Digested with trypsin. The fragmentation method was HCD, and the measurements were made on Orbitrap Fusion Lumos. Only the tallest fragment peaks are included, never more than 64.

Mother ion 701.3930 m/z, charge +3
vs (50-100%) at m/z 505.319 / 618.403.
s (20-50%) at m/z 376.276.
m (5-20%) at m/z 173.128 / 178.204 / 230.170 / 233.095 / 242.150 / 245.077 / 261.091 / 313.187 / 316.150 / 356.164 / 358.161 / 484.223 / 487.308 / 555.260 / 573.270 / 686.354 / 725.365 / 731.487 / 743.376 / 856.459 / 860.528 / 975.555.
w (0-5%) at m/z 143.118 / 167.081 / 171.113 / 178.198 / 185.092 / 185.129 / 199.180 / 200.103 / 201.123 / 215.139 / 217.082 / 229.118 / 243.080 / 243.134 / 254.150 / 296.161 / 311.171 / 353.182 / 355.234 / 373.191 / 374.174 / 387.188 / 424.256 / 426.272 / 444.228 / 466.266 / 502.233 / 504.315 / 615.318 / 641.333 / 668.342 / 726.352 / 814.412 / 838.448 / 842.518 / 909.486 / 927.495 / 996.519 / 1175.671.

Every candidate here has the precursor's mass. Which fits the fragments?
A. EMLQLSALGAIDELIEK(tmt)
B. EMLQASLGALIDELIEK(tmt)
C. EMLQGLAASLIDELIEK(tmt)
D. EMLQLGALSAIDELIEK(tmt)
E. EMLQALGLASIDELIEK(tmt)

Answer: E, EMLQALGLASIDELIEK(tmt). b and y ions matched in the spectrum: 10 for A, 10 for B, 11 for C, 12 for D and 15 for E.

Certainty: 0.99
Assigned peaks:
* 143.118 = internal-LG-CO
* 171.113 = internal-LG
* 173.128 = internal-SI-CO
* 185.129 = internal-AL
* 200.103 = internal-QA
* 201.123 = internal-SI
* 215.139 = internal-EL-CO
* 217.082 = internal-DE-CO
* 229.118 = internal-ID
* 230.170 = cleaved tag
* 233.095 = a(2)
* 242.150 = internal-LQ
* 243.080 = b(2)-H2O
* 243.134 = internal-EL
* 245.077 = internal-DE
* 261.091 = b(2)
* 313.187 = internal-LQA
* 316.150 = internal-SID
* 355.234 = internal-ALGL
* 356.164 = b(3)-H2O
* 358.161 = internal-IDE
* 373.191 = internal-MLQ
* 374.174 = b(3)
* 376.276 = y(1)
* 387.188 = internal-ASID
* 426.272 = internal-LQAL
* 444.228 = internal-MLQA
* 484.223 = b(4)-H2O
* 487.308 = y(2)-H2O
* 502.233 = b(4)
* 505.319 = y(2)
* 555.260 = b(5)-H2O
* 573.270 = b(5)
* 618.403 = y(3)
* 668.342 = b(6)-H2O
* 686.354 = b(6)
* 725.365 = b(7)-H2O
* 726.352 = b(7)-NH3
* 731.487 = y(4)
* 743.376 = b(7)
* 838.448 = b(8)-H2O
* 842.518 = y(5)-H2O
* 856.459 = b(8)
* 860.528 = y(5)
* 909.486 = b(9)-H2O
* 927.495 = b(9)
* 975.555 = y(6)
* 996.519 = b(10)-H2O
* 1175.671 = y(8)